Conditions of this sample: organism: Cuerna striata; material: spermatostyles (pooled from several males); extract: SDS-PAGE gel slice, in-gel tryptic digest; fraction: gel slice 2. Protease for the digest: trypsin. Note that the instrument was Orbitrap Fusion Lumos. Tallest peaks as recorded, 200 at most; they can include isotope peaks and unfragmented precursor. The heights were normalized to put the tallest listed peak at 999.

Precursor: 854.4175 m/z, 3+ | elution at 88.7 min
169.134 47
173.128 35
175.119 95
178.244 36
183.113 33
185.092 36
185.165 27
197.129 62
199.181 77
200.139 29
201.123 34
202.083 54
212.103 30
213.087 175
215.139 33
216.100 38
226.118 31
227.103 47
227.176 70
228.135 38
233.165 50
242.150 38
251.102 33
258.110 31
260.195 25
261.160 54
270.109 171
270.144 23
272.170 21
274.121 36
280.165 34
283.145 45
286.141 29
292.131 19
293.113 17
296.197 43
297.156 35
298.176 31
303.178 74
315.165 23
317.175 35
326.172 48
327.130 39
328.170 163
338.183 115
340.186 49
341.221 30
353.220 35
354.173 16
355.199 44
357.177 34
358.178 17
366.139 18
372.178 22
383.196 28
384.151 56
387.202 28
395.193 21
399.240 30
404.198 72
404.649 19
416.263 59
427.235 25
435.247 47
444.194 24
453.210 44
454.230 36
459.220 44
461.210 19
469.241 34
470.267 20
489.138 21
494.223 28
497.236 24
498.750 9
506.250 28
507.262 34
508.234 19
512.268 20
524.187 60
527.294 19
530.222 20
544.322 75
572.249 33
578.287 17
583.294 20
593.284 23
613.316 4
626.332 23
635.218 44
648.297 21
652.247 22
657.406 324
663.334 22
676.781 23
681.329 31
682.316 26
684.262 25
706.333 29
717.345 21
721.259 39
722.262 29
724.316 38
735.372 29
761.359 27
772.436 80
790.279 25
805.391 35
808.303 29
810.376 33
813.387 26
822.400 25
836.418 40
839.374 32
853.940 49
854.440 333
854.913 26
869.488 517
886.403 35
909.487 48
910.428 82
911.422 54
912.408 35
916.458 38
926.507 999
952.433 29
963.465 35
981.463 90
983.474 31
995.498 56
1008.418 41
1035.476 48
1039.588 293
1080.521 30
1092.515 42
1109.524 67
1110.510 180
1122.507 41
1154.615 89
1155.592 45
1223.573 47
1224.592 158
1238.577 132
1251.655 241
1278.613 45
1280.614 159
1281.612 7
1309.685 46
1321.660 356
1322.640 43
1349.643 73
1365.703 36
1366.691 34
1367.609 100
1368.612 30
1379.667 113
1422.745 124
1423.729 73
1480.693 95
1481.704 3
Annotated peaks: y1 +R 175.119, y3 +GA 303.178, y4 +L 416.263, y5 +Q 544.322, y6 +L 657.406, y7 +D 772.436, y8 +P 869.488, y8^2 435.247, y9 +G 926.507, y10 +L 1039.588, y11 +D 1154.615, y12 +P 1251.655, y12^2 626.332, y14 +GG 1365.703, y15 +G 1422.745, b4 524.187, b5 +Q 652.247, y4-NH3 399.240, y5-NH3 527.294, y9-NH3 909.487, b2-H2O 212.103, b2-NH3 213.087, b5-NH3 635.218, b6-H2O 721.259, b7-H2O 808.303, b9-H2O 1008.418, SI-CO internal 173.128, SI-H2O internal 183.113, SI internal 201.123, QS internal 216.100, LGG internal 228.135, LQ internal 242.150, GPD internal 270.109, DLG internal 286.141, SLGG internal 315.165, PDL internal 326.172, GGPD internal 327.130, DLQ internal 357.177, GPDL internal 383.196, PDLQ internal 454.230, DLQ internal iso1 358.178, b6-H2O iso1 722.262
Best candidate: QTM[Oxidation]M[Oxidation]QSSISLGGGPDLGPDLQLGAR
Confidence: 0.99
Not ruled out: none
Mods: oxidation on M3 and oxidation on M4
Molecular formula: C105H177N31O39S2
Theoretical neutral mass: 2560.2261 Da
Bond coverage: 15 of 24
Source protein: Uncharacterized protein (g.33576, A0A1B6GL70)
Order not fixed by the main ion series: Q1-M4, S6-L10, G23-A24